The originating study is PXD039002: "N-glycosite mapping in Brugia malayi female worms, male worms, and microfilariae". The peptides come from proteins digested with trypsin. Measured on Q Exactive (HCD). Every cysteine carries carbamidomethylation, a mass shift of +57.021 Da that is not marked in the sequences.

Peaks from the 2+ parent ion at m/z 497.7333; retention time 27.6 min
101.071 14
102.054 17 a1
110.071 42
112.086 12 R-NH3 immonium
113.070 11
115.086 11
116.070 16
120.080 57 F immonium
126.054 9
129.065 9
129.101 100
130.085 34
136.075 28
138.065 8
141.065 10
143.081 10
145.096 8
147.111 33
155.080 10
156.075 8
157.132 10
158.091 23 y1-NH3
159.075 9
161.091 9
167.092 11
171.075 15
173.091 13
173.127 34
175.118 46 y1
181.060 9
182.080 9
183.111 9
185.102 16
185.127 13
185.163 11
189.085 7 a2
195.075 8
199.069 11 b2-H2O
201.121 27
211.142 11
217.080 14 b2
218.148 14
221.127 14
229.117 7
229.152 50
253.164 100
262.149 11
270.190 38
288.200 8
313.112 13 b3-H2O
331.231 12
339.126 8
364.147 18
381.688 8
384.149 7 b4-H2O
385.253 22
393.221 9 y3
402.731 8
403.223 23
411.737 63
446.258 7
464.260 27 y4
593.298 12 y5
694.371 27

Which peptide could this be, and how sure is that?
ESNAEAAFR
Assignment confidence: confident, 99%